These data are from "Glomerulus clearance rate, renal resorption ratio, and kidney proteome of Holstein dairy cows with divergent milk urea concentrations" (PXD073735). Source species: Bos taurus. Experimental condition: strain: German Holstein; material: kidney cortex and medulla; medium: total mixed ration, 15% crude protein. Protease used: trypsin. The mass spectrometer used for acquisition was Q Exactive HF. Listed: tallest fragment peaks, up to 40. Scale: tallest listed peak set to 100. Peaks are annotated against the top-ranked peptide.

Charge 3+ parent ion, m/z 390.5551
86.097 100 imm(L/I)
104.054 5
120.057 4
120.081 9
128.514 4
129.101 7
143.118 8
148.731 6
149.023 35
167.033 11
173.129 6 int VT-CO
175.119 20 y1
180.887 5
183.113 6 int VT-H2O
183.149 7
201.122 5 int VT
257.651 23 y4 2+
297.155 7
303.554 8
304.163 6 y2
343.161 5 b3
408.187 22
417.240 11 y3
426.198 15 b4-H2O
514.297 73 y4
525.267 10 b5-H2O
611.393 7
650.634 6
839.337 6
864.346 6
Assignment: ENVTVLPLER (0.99)
Theoretical neutral mass: 1168.6452 Da | Precursor error: -1.5 ppm | Share of listed intensity explained: 63% | Backbone bonds with an ion: 5 of 9 | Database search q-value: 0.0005